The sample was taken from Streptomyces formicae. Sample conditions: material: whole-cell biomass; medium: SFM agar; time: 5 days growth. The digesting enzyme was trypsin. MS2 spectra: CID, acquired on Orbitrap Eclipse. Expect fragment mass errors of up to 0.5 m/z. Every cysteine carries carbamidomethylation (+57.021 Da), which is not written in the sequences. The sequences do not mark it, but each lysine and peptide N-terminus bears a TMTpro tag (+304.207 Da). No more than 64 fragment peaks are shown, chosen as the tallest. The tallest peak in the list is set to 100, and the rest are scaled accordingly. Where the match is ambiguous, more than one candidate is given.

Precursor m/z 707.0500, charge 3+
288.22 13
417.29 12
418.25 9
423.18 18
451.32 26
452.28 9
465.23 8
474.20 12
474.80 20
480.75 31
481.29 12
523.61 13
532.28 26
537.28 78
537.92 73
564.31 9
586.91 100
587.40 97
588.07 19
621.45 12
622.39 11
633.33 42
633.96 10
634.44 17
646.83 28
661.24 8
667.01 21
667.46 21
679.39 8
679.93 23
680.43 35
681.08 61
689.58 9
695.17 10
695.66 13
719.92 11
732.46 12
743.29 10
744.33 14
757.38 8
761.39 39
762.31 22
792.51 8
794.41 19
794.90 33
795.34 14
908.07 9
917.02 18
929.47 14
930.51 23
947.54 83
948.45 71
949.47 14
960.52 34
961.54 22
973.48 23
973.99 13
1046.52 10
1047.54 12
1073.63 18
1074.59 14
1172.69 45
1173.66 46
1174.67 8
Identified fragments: {"y2": 288.22, "y3": 417.29, "y7-H2O(2+)": 465.23, "y7(2+)": 474.20, "y4": 532.28, "b7(2+)": 537.28, "b8(2+)": 586.91, "y5": 633.33, "b9(2+)": 679.93, "b4": 732.46, "y6-NH3 or b10(2+)": 744.33, "y6": 761.39, "y6 M+1": 762.31, "b11(2+)": 794.90, "y7-H2O": 929.47, "y7": 947.54, "b6": 960.52, "b6 M+1": 961.54, "b14(2+)": 973.48, "y8": 1046.52, "b7": 1073.63, "b7 M+1": 1074.59, "b8": 1172.69}
Possible peptides:
* LAENIDLVWQTDELR (secure)
Molecular formula: C88[13C]7H152N22[15N]2O30
Calculated mass: 2118.1282 Da
Error: -0.0 ppm
Explained intensity: 44%
Bonds covered: 10 of 14
Neutral mass: 2118.128 Da
Stretches of unproven order: L1-N4, I5-D6